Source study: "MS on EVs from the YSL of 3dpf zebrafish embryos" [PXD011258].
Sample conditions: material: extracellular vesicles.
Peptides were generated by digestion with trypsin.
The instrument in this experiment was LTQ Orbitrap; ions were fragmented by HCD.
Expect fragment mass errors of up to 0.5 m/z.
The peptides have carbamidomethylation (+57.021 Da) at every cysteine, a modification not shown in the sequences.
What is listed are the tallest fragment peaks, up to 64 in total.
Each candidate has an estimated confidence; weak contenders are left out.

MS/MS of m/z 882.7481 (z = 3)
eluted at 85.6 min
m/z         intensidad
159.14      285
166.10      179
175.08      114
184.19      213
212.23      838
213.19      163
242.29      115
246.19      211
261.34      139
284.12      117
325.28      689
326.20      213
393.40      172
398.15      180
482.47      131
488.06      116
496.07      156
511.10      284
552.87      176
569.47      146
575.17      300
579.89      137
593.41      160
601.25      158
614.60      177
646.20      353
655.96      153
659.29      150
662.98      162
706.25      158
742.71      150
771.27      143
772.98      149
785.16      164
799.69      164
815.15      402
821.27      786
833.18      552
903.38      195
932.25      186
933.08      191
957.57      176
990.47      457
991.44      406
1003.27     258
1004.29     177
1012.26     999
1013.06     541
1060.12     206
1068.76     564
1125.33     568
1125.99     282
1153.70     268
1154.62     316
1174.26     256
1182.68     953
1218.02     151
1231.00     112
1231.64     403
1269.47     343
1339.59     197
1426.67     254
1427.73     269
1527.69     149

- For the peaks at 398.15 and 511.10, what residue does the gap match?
  For a gap of 112.95, the match is leucine or isoleucine (L/I), with residue mass 113.08.

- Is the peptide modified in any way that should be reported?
  No reportable modification.

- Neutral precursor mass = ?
  Result 2645.222 Da; calc: (m/z − 1.00728) × 3.

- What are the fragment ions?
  {"175.08": "y1", "246.19": "y2", "488.06": "y4", "575.17": "y5", "646.20": "y6", "903.38": "y8", "990.47": "y9", "1153.70": "y10", "1339.59": "y11", "1426.67": "y12", "1527.69": "y13", "833.18": "y14²⁺", "932.25": "y16²⁺", "1012.26": "y17²⁺", "1068.76": "y18²⁺", "1125.33": "y19²⁺", "1231.00": "y21²⁺", "284.12": "b3", "398.15": "b4", "511.10": "b5", "159.14": "W immonium", "1427.73": "y12 isotope"}

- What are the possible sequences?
  DAPNLICTPHTSWYSEQASIEAR - confident, 99%

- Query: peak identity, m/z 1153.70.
  The ion at m/z 1153.70 is y10, corresponding to the last 10 residues (YSEQASIEAR), charge 1+.

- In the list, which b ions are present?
  b3, b4 and b5.